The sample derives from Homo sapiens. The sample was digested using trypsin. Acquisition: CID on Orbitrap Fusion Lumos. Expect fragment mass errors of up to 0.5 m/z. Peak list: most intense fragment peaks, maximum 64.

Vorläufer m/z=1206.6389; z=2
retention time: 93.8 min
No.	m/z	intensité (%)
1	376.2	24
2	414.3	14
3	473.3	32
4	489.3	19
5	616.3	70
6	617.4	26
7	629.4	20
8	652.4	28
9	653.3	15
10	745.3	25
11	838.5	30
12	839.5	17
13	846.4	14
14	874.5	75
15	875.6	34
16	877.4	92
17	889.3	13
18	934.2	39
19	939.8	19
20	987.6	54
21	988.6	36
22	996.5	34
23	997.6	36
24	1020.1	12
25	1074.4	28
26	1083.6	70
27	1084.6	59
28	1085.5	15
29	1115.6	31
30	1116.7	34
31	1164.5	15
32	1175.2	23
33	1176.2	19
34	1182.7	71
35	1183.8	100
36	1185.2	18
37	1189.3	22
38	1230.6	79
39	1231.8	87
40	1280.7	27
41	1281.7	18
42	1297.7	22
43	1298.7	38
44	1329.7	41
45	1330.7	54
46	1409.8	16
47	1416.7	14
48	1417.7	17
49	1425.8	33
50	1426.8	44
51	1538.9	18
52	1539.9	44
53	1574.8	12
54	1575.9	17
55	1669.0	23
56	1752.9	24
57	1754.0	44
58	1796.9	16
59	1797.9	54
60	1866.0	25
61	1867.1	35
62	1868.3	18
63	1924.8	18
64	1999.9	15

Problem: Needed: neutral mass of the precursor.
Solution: Result 2411.263 Da; calc: (m/z − 1.00728) × 2.

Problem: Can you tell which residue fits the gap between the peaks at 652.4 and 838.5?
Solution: Spacing 186.1 -> tryptophan (W), residue mass 186.1.

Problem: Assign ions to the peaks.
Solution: y(1) = 376.2 | b(2) = 414.3 | a(3) = 473.3 | y(2) = 489.3 | b(4) = 616.3 | b(4)+i = 617.4 | y(3) = 652.4 | y(3)+i = 653.3 | b(5) = 745.3 | y(4) = 838.5 | y(4)+i = 839.5 | a(6) = 846.4 | b(6) = 874.5 | b(6)+i = 875.6 | b(7) = 987.6 | b(7)+i = 988.6 | y(6) = 996.5 | y(7) = 1083.6 | y(7)+i = 1084.6 | b(8) = 1115.6 | y(8) = 1182.7 | b(9) = 1230.6 | y(9)-17 = 1280.7 | y(9)-17+i = 1281.7 | y(9) = 1297.7 | b(10) = 1329.7 | b(11) = 1416.7 | y(10) = 1425.8 | y(11) = 1538.9 | b(13) = 1574.8 | y(13) = 1796.9

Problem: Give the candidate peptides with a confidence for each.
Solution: {"[TMT6plex]-LASDEEIQDVSGTWYLK[TMT6plex]": "99%"}